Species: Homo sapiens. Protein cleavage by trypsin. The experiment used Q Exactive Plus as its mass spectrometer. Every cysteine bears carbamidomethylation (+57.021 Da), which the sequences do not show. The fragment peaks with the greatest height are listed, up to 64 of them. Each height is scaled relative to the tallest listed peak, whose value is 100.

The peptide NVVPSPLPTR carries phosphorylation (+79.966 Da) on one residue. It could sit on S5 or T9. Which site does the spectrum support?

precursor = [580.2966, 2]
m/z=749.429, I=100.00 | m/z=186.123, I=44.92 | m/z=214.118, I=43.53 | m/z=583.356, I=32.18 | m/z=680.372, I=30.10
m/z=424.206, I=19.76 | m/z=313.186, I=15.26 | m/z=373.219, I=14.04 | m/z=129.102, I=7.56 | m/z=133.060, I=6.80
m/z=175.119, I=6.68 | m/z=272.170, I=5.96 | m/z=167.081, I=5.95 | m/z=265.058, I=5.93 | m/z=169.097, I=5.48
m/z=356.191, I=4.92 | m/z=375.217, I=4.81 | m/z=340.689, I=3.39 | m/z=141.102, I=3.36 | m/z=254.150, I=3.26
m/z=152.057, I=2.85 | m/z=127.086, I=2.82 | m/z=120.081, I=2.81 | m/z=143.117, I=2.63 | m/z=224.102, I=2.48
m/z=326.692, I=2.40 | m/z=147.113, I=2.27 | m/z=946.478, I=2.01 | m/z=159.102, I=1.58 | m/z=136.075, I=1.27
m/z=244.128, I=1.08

It sits on S5: NVVPS[Phospho]PLPTR. The evidence from y3 at 373.219 and y5 at 583.356 fits S5 and not T9.

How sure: confident
Identified fragments:
175.119 → y1
186.123 → a2
214.118 → b2
265.058 → internal PS[Phospho]
313.186 → b3
326.692 → y6-H3PO4(2+)
356.191 → y3-NH3
373.219 → y3
375.217 → y7-H3PO4(2+)
424.206 → y7(2+)
583.356 → y5
749.429 → y7-H3PO4
946.478 → y8